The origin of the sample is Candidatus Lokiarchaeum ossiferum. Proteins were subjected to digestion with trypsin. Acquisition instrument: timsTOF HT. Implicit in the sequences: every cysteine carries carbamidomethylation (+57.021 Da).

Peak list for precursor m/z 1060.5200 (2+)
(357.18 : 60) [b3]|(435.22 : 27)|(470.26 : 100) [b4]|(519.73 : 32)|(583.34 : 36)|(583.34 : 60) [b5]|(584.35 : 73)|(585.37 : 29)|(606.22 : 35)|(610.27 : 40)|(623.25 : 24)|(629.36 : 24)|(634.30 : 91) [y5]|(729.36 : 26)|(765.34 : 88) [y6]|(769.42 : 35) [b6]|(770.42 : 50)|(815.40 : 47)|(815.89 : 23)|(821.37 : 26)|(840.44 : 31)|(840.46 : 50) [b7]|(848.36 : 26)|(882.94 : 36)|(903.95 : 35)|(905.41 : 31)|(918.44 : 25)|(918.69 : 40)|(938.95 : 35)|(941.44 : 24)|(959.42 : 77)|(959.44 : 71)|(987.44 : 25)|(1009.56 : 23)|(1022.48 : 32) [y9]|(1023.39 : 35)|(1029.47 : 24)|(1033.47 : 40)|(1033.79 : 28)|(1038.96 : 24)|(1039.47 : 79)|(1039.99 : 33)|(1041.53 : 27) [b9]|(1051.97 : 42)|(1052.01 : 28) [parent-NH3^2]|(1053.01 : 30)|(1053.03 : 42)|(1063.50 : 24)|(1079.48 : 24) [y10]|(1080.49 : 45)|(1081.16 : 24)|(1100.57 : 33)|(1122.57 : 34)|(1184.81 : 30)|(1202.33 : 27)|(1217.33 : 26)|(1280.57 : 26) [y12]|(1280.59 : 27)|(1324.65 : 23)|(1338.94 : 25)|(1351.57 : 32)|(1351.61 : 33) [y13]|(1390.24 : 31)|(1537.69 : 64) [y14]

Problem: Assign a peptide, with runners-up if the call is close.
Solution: NEILIWANSGSGIMEACVR
Reliability: secure

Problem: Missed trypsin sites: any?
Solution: No.

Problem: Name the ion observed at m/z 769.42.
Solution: It is b6 at m/z 769.42: the first 6 residues (NEILIW), charge 1+.

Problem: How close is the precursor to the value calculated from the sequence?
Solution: Against the calculated m/z of 1060.5168, the error is +3.0 ppm.

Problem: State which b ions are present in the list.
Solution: b3, b4, b5, b6, b7 and b9.